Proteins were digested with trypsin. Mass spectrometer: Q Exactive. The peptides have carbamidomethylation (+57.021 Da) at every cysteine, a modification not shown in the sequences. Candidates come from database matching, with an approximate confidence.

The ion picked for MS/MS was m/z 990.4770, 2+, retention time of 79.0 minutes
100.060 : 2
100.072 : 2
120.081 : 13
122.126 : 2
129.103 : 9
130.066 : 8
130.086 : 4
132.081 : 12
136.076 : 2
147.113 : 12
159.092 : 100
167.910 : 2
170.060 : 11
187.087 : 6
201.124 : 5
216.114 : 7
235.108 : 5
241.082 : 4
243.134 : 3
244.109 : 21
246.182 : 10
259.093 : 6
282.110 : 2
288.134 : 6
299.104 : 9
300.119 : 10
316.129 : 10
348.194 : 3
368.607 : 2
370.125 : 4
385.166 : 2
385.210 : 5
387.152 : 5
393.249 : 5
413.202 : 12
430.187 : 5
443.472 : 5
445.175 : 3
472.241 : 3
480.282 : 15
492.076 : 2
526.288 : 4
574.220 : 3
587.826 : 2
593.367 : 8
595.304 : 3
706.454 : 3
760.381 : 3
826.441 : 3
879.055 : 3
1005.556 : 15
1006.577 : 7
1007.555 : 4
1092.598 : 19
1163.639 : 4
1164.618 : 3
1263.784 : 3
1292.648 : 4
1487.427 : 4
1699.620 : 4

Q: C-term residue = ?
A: Lysine, symbol K.

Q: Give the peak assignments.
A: 147.113 -> y1, 246.182 -> y2, 393.249 -> y3, 480.282 -> y4, 593.367 -> y5, 706.454 -> y6, 1005.556 -> y9, 1092.598 -> y10, 1163.639 -> y11, 244.109 -> b2, 430.187 -> b3, 129.103 -> y1-H2O, 130.086 -> y1-NH3, 216.114 -> a2, 201.124 -> internal-LS, 235.108 -> internal-SF, 241.082 -> internal-EE-H2O, 259.093 -> internal-EE, 282.110 -> internal-PSD-H2O, 288.134 -> internal-WE-CO, 300.119 -> internal-PSD, 316.129 -> internal-WE, 348.194 -> internal-LSF, 387.152 -> internal-SPSD, 413.202 -> internal-PSDI, 445.175 -> internal-WEE, 526.288 -> internal-PSDIL, 120.081 -> imm F, 159.092 -> imm W

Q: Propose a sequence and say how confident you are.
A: GWWEEEASPSDILSFVK (very strong, 98%)

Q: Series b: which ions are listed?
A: b2 and b3.

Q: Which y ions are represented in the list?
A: y1, y2, y3, y4, y5, y6, y9, y10 and y11.

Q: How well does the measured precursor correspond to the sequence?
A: Referenced to the computed m/z of 990.4729, the error is +4.1 ppm.